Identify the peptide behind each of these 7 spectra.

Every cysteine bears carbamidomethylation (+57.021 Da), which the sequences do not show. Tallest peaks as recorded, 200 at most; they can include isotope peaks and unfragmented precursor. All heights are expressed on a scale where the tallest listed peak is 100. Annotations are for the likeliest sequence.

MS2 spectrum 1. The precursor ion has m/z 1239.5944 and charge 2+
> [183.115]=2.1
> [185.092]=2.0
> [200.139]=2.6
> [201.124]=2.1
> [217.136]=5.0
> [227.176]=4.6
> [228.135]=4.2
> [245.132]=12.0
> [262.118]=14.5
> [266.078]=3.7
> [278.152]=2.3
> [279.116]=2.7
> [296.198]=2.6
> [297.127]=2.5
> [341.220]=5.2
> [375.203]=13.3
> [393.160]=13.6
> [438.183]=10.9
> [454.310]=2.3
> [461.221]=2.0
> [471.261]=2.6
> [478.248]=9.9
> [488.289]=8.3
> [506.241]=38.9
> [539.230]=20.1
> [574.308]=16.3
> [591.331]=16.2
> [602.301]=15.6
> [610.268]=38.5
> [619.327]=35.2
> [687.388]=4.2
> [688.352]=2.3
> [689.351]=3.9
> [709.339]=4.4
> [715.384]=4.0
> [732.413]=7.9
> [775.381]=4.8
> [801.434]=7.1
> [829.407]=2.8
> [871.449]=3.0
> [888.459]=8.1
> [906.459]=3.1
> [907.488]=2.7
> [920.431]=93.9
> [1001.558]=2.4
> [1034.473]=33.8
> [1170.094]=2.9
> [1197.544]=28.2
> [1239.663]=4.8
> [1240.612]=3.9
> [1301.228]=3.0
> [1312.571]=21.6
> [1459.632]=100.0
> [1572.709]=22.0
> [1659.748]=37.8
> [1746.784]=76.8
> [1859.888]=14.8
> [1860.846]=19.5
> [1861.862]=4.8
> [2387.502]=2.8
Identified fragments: y2 at 278.152, y3 at 438.183, y4 at 539.230, y5 at 610.268, y6 at 709.339, y8 at 920.431, y9 at 1034.473, y10 at 1197.544, y11 at 1312.571, y12 at 1459.632, y13 at 1572.709, y14 at 1659.748, y15 at 1746.784, y16 at 1859.888, b2 at 245.132, b4 at 506.241, b5 at 619.327, b6 at 732.413, b8 at 906.459, b5-NH3 at 602.301, b6-NH3 at 715.384, b7-H2O at 801.434, b8-H2O at 888.459, b9-H2O at 1001.558, a2 at 217.136, a4 at 478.248, a5 at 591.331, internal IS-H2O at 183.115, internal NI-CO at 200.139, internal IS at 201.124, internal II at 227.176, internal NI at 228.135, internal FN at 262.118, internal MF at 279.116, internal NII at 341.220, internal FNI at 375.203, internal MFN at 393.160, internal FNII at 488.289
Peptide: LMFNIISSIFDYNPNVATCMK
Reliability: almost certain

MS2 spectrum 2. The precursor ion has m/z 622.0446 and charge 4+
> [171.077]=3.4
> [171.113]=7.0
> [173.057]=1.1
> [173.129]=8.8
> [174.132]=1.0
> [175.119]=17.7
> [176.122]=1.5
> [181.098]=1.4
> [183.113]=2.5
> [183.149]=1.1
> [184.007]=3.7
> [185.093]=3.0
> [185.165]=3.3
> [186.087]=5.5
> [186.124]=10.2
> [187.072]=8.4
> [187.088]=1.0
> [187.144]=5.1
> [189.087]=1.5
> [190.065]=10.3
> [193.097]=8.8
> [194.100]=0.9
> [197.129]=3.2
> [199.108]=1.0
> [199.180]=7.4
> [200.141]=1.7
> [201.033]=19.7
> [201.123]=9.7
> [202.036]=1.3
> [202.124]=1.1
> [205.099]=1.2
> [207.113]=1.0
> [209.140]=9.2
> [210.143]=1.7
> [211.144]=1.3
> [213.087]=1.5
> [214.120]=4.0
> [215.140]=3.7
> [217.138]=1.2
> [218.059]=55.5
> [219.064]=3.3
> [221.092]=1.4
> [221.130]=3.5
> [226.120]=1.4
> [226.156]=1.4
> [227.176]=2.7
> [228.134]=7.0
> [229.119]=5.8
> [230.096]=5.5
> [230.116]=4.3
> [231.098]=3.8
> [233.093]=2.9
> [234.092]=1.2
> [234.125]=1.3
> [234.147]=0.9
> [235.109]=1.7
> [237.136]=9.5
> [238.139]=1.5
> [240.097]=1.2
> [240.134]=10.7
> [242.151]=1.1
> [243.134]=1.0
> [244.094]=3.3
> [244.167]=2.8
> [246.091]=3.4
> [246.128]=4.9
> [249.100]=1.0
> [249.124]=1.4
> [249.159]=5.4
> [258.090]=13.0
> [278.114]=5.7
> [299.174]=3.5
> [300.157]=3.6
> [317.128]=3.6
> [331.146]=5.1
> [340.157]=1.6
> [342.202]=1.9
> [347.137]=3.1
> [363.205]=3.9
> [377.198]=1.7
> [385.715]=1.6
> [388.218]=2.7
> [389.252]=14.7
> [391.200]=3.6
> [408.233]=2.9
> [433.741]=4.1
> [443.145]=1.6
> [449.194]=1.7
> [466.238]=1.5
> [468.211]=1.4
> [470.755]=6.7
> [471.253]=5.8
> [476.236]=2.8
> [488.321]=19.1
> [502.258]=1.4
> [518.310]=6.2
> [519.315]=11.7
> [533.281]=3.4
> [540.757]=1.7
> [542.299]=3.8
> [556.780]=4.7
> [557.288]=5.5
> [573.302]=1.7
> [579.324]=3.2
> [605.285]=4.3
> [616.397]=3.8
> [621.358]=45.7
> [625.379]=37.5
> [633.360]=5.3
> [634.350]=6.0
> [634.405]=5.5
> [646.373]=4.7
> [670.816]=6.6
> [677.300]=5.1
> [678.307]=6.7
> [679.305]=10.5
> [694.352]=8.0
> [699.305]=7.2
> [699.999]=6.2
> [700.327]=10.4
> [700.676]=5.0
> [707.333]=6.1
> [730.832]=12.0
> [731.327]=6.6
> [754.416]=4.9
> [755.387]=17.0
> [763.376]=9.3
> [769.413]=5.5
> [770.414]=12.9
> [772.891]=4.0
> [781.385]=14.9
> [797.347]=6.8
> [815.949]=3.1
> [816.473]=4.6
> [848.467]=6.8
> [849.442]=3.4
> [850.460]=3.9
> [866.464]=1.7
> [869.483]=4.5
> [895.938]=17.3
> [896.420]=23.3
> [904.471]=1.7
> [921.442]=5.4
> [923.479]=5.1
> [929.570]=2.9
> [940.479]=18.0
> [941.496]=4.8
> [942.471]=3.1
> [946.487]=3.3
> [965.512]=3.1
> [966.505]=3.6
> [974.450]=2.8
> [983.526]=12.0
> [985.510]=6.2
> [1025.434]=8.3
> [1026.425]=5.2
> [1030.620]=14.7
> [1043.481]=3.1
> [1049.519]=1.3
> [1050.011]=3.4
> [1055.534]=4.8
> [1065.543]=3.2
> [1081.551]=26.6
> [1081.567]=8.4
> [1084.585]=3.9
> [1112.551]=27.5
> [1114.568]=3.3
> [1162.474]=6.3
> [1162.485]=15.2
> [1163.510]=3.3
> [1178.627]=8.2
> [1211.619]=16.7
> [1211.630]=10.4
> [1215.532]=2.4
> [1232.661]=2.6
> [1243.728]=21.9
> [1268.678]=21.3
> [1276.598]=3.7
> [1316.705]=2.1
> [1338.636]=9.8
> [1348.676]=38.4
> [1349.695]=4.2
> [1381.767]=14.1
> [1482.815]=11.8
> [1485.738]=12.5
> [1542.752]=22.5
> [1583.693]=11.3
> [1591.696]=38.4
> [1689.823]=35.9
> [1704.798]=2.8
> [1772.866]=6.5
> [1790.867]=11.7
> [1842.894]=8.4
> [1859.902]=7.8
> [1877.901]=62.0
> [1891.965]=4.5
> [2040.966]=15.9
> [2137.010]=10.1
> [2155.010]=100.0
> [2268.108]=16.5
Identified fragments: y2 at 244.167, y4 at 388.218, y5 at 502.258, y6 at 573.302, y9 at 1025.434, y10 at 1162.485, y13²⁺ at 730.832, y14 at 1591.696, y15 at 1704.798, y16²⁺ at 896.420, b4 at 466.238, b5 at 579.324, b6 at 694.352, b7 at 781.385, b7²⁺ at 391.200, y2-H2O at 226.156, b7-H2O at 763.376
Peptide: HKAELDSIMNALHEYCANSGPK
Reliability: highly likely

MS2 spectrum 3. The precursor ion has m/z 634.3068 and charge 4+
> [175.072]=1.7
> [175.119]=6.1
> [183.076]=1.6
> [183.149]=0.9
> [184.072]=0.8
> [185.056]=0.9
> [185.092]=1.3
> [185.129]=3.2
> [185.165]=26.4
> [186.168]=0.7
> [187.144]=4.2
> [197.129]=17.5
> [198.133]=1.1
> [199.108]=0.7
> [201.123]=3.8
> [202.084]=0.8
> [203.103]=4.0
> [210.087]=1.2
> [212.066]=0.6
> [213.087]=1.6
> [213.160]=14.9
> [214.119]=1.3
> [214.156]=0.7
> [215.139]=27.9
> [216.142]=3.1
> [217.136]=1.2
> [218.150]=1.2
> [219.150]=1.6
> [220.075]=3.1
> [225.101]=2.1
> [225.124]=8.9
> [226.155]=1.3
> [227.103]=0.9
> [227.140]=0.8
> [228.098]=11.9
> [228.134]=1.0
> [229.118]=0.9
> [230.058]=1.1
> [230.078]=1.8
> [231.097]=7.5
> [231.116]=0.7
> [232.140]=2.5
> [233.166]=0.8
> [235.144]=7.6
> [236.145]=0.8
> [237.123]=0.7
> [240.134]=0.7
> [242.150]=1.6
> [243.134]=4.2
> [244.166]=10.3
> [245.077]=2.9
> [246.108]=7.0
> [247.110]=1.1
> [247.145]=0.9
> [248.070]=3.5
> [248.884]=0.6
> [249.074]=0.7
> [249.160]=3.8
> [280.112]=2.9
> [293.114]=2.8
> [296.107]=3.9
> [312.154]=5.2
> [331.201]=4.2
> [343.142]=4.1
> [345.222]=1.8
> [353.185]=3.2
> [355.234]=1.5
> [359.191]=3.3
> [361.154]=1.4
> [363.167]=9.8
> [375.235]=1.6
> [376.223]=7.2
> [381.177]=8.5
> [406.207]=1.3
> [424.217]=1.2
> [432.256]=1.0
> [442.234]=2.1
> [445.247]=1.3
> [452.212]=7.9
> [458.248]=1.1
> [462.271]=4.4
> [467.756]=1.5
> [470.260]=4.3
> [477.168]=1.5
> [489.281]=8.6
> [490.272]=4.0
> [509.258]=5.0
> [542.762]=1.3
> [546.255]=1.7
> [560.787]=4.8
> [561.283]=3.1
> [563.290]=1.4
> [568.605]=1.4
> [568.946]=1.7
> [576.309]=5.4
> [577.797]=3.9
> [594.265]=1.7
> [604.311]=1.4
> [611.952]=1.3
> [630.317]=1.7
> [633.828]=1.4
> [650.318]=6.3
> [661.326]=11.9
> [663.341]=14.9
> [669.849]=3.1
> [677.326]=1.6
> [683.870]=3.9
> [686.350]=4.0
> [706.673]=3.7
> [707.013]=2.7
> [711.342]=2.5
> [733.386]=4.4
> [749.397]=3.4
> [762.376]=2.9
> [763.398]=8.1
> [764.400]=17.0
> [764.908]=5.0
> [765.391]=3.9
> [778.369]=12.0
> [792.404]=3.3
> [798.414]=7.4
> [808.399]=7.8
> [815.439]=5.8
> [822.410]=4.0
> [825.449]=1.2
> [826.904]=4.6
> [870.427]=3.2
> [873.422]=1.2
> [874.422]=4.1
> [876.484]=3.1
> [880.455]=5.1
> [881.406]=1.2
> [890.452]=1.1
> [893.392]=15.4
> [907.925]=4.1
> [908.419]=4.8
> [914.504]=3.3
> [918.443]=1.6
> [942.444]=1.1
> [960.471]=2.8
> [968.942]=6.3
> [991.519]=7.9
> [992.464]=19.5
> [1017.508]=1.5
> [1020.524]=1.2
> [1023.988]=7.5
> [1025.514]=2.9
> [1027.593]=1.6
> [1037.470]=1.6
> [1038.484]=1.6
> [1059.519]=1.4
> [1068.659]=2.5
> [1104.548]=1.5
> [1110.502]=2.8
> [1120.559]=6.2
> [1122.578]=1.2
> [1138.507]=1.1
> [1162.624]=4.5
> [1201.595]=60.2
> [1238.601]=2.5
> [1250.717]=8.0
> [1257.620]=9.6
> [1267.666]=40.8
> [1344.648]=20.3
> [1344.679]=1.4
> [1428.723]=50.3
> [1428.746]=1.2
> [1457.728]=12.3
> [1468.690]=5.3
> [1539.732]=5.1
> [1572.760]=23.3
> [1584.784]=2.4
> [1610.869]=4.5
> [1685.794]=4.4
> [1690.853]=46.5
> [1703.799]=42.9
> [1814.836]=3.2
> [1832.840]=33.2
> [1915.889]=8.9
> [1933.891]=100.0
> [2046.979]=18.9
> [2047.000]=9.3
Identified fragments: y1 at 175.119, y2 at 232.140, y3 at 345.222, y4 at 432.256, y5 at 489.281, y6 at 576.309, y7 at 663.341, y8 at 778.369, y9 at 893.392, y10 at 992.464, y11 at 1120.559, y11²⁺ at 560.787, y12 at 1257.620, y13 at 1344.648, y14 at 1457.728, y15 at 1572.760, y16 at 1703.799, y16³⁺ at 568.605, y17 at 1832.840, y18 at 1933.891, y19 at 2046.979, y19²⁺ at 1023.988, y20²⁺ at 1059.519, y20³⁺ at 706.673, b2 at 243.134, y8-NH3²⁺ at 381.177, y16-H2O at 1685.794, y17-H2O at 1814.836, y17-H2O²⁺ at 907.925, y18-H2O at 1915.889, b2-H2O at 225.124, b3-H2O at 312.154, a2 at 215.139, internal SS at 175.072, internal AL at 185.129, internal LS at 201.123, internal TE-CO at 203.103, internal TE-H2O at 213.087, internal SSA-H2O at 228.098, internal DI at 229.118, internal TE at 231.097, internal SSA at 246.108, internal LSSA at 359.191, internal TEMD at 477.168, a2 M+1 at 216.142, internal SSA M+1 at 247.110, y20³⁺ M+1 at 707.013, y17-H2O²⁺ M+1 at 908.419
Peptide: ELSSALTEMDISHKVDDSSGSIGR
Reliability: almost certain

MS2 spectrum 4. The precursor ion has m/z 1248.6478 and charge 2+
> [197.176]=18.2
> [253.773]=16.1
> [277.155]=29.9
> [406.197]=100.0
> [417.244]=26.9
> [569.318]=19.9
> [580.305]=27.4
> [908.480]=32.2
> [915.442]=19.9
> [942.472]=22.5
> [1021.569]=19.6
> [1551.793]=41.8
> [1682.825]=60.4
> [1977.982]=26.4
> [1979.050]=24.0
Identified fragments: y4 at 417.244, y5 at 580.305, y8 at 908.480, y9 at 1021.569, y14 at 1551.793, y15 at 1682.825, b2 at 277.155, b3 at 406.197
Peptide: LYELPVVMAAMEQLSQIYGNVK
Reliability: highly likely

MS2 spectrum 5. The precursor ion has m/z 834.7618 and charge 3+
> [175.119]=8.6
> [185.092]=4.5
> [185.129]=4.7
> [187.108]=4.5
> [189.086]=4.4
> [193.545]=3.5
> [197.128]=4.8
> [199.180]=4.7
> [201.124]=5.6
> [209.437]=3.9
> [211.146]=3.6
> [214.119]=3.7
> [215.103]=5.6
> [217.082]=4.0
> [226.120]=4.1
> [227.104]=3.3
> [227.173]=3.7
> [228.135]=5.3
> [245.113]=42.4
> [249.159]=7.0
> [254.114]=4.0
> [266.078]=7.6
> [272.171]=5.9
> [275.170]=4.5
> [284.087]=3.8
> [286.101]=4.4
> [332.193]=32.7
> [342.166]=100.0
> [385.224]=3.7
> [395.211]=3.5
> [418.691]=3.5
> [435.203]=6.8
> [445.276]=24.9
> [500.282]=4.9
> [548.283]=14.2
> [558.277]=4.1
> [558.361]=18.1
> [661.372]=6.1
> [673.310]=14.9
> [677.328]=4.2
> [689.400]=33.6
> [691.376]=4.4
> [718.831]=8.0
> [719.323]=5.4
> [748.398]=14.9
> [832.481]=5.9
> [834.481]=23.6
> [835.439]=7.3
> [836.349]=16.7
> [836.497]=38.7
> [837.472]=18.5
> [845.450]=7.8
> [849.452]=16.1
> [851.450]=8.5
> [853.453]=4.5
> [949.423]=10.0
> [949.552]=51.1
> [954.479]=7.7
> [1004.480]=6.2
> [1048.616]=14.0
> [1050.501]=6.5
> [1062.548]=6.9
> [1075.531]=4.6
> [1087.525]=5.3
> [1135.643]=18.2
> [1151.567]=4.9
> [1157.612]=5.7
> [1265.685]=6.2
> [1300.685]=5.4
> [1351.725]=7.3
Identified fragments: y3 at 275.170, y4 at 332.193, y5 at 445.276, y6 at 558.361, y7 at 689.400, y9 at 949.552, y10 at 1048.616, y11 at 1135.643, y13 at 1351.725, b3 at 385.224, b6 at 673.310, b7²⁺ at 418.691, b9 at 1050.501, b10 at 1151.567, y2-NH3 at 201.124, b13-H2O²⁺ at 718.831, b13-NH3²⁺ at 719.323, internal LGG at 228.135
Peptide: LRDCGAYITTSESVLFMLLGGAK
Reliability: almost certain

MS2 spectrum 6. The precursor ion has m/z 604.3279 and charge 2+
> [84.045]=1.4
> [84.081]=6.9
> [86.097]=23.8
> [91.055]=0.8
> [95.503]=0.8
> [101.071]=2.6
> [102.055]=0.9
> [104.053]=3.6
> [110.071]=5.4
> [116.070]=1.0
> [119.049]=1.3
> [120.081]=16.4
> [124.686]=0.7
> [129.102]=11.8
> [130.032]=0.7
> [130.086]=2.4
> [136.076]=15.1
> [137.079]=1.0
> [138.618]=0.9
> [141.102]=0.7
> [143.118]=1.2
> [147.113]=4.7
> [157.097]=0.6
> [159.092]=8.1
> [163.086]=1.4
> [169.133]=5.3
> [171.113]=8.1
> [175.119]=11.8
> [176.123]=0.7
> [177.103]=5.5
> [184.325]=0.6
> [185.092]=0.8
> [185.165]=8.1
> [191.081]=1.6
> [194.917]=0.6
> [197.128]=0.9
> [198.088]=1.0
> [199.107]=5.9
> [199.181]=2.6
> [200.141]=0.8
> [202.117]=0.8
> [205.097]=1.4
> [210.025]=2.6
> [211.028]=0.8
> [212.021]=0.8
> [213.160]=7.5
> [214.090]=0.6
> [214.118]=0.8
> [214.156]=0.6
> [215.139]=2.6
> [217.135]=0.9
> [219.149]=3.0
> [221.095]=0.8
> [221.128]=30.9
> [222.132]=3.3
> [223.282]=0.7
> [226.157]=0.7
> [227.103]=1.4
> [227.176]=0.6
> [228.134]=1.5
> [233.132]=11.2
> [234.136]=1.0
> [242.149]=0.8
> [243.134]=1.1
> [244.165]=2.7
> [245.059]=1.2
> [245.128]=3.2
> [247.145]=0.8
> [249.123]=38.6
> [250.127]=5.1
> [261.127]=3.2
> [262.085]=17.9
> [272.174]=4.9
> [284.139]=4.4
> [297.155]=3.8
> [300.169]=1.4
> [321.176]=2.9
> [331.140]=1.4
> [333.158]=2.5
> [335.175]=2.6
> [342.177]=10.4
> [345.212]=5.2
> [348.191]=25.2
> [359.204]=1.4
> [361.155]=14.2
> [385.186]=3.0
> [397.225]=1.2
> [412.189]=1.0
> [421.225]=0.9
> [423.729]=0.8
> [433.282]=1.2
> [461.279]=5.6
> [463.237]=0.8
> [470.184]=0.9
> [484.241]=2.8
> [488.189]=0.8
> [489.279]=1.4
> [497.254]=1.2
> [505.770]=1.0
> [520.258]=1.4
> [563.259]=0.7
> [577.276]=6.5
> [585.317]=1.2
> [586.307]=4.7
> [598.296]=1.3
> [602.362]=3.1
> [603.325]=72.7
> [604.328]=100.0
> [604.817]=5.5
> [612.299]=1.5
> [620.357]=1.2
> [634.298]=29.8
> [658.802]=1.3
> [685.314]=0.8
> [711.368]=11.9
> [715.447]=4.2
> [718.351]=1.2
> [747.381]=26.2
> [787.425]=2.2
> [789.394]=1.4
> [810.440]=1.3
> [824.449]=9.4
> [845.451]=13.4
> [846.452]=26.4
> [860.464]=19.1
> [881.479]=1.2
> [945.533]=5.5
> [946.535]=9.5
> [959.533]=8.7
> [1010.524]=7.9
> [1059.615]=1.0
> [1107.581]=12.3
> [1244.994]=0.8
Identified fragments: y1 at 147.113, y3 at 335.175, y5 at 463.237, y6 at 520.258, y7 at 577.276, y8 at 634.298, y9 at 747.381, y10 at 860.464, y11 at 959.533, b2 at 249.123, b3 at 348.191, b4 at 461.279, y1-H2O at 129.102, y1-NH3 at 130.086, y2-NH3 at 261.127, a2 at 221.128, a4 at 433.282, parent²⁺ at 604.328, internal IG-CO at 143.118, internal IG at 171.113, internal VI-CO at 185.165, internal II-CO at 199.181, internal VI at 213.160, internal FV-CO at 219.149, internal II at 227.176, internal IGG at 228.134, internal FV at 247.145, Imm-K-NH3 at 84.081, Imm-L/I at 86.097, Imm-M at 104.053, Imm-F at 120.081, a2 M+1 at 222.132, b2 M+1 at 250.127
Peptide: TFVIIGGGGAGMK
Reliability: almost certain

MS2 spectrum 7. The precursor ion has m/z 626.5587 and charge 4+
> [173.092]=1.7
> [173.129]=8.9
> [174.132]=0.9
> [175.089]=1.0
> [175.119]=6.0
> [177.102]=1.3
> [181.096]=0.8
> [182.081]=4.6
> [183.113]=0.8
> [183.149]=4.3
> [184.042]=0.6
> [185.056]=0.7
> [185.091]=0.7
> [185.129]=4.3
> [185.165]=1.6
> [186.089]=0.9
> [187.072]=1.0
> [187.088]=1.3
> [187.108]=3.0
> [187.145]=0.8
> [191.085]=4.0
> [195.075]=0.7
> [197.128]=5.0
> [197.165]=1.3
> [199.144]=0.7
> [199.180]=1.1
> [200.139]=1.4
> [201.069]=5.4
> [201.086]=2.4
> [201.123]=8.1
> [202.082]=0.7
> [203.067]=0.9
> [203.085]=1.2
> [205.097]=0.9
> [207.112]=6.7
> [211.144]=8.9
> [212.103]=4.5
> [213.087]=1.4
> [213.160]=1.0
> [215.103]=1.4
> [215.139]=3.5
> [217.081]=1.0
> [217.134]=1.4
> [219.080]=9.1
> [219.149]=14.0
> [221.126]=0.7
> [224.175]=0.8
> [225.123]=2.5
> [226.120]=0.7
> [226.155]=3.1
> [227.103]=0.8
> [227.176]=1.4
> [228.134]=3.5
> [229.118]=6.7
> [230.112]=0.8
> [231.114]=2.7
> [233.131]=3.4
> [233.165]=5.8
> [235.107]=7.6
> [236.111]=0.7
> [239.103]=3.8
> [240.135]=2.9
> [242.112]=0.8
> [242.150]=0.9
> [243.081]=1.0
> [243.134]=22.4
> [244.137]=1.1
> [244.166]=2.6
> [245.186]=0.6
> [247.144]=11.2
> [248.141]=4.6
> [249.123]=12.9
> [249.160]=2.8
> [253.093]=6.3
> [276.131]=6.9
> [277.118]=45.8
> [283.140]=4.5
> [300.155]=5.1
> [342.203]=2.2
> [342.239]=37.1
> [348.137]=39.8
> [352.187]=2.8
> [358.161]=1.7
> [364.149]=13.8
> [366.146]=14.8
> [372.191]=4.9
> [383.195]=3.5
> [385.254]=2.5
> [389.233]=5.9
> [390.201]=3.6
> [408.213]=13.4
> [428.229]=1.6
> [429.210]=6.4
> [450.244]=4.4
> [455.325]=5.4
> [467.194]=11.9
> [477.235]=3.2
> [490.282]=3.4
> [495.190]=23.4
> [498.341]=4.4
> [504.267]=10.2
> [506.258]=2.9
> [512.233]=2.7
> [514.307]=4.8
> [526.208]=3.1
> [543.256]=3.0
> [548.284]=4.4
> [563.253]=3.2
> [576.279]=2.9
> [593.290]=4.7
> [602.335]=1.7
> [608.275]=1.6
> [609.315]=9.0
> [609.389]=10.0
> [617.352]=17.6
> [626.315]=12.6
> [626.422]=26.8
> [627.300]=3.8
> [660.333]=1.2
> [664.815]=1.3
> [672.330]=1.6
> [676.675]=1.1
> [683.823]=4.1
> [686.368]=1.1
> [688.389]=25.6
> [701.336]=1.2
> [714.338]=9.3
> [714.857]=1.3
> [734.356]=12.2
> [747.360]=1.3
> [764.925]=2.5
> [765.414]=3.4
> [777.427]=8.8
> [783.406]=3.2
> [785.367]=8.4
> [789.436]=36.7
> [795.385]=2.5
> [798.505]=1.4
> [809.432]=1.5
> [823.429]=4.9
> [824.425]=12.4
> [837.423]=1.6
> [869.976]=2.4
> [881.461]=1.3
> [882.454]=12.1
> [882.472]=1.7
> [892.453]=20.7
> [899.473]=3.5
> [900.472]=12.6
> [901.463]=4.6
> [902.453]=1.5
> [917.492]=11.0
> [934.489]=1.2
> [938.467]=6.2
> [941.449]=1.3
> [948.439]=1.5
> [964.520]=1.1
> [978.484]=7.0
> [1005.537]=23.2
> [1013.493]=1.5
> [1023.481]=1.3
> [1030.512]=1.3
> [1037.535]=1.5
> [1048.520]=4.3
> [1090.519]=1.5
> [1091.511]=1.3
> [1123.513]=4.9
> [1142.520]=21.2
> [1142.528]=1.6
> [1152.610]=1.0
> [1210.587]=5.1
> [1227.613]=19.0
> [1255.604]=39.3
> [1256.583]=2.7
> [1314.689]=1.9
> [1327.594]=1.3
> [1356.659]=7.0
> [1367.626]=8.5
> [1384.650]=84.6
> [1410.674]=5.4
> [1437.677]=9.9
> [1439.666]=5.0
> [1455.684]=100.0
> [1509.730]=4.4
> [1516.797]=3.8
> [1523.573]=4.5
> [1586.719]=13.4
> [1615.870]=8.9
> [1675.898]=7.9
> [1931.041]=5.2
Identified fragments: y3 at 389.233, y4 at 504.267, y5 at 617.352, y6 at 688.389, y7 at 789.436, y8 at 917.492, y9 at 1048.520, b2 at 226.155, b7 at 941.449, b9²⁺ at 543.256, b10 at 1142.520, b11 at 1255.604, b12 at 1384.650, b13 at 1455.684, b14 at 1586.719, y8-H2O at 899.473, y8-NH3 at 900.472, y8-H2O²⁺ at 450.244, y9-H2O at 1030.512, b4-H2O²⁺ at 247.144, b10-NH3²⁺ at 563.253, b12-NH3 at 1367.626, b12-H2O²⁺ at 683.823, b13-H2O at 1437.677, b14-NH3²⁺ at 785.367, a11 at 1227.613, a12 at 1356.659, internal GSG at 202.082, internal GLE at 300.155, internal LDL at 342.203, internal DLE at 358.161
Peptide: KPERDEWGSGLEAMQTALDLEK
Reliability: almost certain

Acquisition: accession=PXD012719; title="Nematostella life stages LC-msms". The sample was sourced from Nematostella vectensis. Protein cleavage by trypsin. Instrument for these spectra: Q Exactive. Fragments with a clear isotope pattern were recalculated as singly charged ions.